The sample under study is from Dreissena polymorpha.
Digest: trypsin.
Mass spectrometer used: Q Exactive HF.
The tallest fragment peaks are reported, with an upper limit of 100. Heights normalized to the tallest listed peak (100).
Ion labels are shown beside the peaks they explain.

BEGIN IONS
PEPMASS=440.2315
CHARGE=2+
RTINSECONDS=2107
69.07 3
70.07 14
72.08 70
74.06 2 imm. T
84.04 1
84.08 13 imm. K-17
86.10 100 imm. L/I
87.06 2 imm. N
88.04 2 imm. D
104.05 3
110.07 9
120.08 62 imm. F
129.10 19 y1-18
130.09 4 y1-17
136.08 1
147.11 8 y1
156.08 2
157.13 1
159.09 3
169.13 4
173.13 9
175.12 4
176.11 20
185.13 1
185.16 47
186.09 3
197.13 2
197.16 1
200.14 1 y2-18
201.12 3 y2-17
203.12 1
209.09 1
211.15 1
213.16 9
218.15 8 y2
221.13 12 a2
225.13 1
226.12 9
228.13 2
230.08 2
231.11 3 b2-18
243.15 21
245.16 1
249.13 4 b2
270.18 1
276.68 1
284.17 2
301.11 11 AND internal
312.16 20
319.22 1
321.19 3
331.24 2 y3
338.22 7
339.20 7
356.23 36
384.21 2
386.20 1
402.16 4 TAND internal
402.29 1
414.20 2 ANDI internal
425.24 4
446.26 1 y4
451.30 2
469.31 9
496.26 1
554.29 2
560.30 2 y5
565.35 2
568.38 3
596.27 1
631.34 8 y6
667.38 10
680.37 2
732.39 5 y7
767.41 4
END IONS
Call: FTANDIAK, near certain, 98%
Mods: none
Calculated mass: 878.4498 Da
Bonds covered: 7 of 7
Taxon: Dreissena polymorpha
Measured neutral mass: 878.448 Da
Cleavage: one end was not made by the enzyme
Order not shown by the fragments: none